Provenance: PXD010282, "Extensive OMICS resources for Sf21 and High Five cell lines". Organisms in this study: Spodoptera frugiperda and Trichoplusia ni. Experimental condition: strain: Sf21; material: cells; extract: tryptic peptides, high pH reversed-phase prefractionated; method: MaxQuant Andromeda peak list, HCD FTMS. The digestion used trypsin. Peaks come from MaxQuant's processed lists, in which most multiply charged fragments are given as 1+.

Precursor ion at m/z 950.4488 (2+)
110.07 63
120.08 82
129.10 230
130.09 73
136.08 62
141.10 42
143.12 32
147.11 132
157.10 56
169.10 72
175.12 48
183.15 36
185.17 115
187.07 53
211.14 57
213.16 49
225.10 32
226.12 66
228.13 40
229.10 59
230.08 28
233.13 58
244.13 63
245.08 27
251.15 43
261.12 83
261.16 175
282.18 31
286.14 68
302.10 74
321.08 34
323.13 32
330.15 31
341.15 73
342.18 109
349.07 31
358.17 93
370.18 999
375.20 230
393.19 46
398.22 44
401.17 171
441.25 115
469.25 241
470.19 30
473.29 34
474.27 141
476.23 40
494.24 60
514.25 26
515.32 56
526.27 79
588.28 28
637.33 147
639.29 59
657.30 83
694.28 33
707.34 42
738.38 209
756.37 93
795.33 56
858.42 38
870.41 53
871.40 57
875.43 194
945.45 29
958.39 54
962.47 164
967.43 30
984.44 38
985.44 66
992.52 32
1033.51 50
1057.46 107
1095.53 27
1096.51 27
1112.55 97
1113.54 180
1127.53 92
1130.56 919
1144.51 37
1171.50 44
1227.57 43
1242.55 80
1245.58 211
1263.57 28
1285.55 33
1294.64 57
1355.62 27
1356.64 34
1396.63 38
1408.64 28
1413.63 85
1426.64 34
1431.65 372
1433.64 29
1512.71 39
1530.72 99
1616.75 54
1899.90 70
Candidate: C(pyrocam)ILVGEDPASHTYVNNK
Reliability: 0.70
Neutral mass: 1898.883 Da
Ions assigned:
- immonium H, 110.07
- y1-H2O, 129.10
- y1-NH3, 130.09
- immonium Y, 136.08
- int. PA-CO, 141.10
- y1, 147.11
- int. VG, 157.10
- int. PA, 169.10
- int. LV-CO, 185.17
- int. GE, 187.07
- int. LV, 213.16
- int. SH, 225.10
- a2, 229.10
- y2-NH3, 244.13
- int. ED, 245.08
- y2, 261.16
- int. VGE, 286.14
- int. GED, 302.10
- a3, 342.18
- y3-NH3, 358.17
- b3, 370.18
- y3, 375.20
- int. PASH, 393.19
- int. VGED, 401.17
- a4, 441.25
- b4, 469.25
- y4, 474.27
- int. PASHT, 494.24
- b5, 526.27
- y5, 637.33
- int. PASHTY, 657.30
- y6, 738.38
- y7-NH3, 858.42
- y7, 875.43
- y8-NH3, 945.45
- y8, 962.47
- y9, 1033.51
- y10-H2O, 1112.55
- y10-NH3, 1113.54
- y10, 1130.56
- b11-H2O, 1144.51
- y11-H2O, 1227.57
- y11, 1245.58
- b12, 1263.57
- b13-H2O, 1408.64
- y13-H2O, 1413.63
- b13, 1426.64
- y13, 1431.65
- y14-H2O, 1512.71
- y14, 1530.72
- prec, 1899.90